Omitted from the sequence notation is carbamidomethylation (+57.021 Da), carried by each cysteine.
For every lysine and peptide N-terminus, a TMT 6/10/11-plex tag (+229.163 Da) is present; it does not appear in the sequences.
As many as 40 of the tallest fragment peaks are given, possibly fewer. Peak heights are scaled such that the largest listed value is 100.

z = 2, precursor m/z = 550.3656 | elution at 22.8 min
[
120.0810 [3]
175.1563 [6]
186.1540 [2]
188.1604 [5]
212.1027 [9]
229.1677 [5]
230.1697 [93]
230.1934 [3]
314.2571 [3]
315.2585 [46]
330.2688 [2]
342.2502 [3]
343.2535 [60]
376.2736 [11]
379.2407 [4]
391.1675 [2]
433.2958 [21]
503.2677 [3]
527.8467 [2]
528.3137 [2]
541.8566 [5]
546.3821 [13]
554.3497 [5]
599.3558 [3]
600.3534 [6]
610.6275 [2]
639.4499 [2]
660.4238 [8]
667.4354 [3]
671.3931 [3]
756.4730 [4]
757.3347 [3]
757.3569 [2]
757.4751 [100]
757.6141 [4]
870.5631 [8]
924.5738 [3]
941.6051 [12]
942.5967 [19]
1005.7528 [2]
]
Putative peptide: unknown
Neutral mass: 1098.717 Da

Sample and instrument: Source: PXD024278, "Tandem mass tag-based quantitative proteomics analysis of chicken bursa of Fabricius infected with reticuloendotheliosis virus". Sample organism: Gallus gallus. Sample conditions: strain: specific-pathogen-free chicken; material: bursa of Fabricius; fraction: 5. The proteins had been digested by trypsin. These are HCD spectra acquired on Q Exactive Plus.